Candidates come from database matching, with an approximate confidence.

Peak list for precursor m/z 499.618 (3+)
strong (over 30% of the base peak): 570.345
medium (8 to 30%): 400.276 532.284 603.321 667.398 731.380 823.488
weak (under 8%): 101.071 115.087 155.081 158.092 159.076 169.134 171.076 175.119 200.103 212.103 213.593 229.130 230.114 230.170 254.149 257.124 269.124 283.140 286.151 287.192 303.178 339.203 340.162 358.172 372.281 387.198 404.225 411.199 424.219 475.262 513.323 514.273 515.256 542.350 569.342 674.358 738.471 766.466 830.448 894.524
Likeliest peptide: [TMT6plex]-GIP[Oxidation]GPVGAAGATGAR
Probability: 90%
Modified residues: a TMT 6/10/11-plex tag on the N-terminus and oxidation on P3
Chemical formula: C61[13C]4H110N19[15N]O20
Organism: Homo sapiens
Observed mass: 1495.832 Da
Ions assigned: [(155.081, "GP internal"), (158.092, "y1-17"), (159.076, "TG internal"), (171.076, "P[Oxidation]G internal"), (175.119, "y1"), (200.103, "GAA internal"), (212.103, "GAT-18 internal"), (229.130, "y2-17"), (230.114, "GAT internal"), (230.170, "whole tag"), (254.149, "GPV internal"), (257.124, "GAAG internal"), (286.151, "y3-17"), (287.192, "b1"), (303.178, "y3"), (372.281, "a2"), (387.198, "y4-17"), (400.276, "b2"), (404.225, "y4"), (424.219, "P[Oxidation]GPVG internal"), (475.262, "y5"), (513.323, "b3"), (514.273, "y6-18"), (515.256, "y6-17"), (532.284, "y6"), (542.350, "a4"), (570.345, "b4"), (603.321, "y7"), (667.398, "b5"), (674.358, "y8"), (731.380, "y9"), (738.471, "a6"), (766.466, "b6"), (823.488, "b7"), (830.448, "y10"), (894.524, "b8")]

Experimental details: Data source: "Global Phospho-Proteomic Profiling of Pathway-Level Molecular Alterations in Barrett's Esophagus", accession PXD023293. Species of origin: Homo sapiens. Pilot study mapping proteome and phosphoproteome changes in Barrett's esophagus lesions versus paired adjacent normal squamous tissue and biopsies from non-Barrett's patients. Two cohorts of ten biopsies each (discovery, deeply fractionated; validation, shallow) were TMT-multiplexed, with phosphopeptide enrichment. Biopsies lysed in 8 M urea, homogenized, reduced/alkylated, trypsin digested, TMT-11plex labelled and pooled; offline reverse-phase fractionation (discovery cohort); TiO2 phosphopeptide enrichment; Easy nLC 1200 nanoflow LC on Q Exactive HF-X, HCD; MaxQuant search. The sample: material: esophageal biopsy; multiplexed: Barrett's esophagus, paired adjacent normal and non-Barrett's control biopsies. The peptides come from proteins digested with trypsin. What were the spectra measured on? Q Exactive HF-X. Charge deconvolution was applied to those fragments whose charge was readable.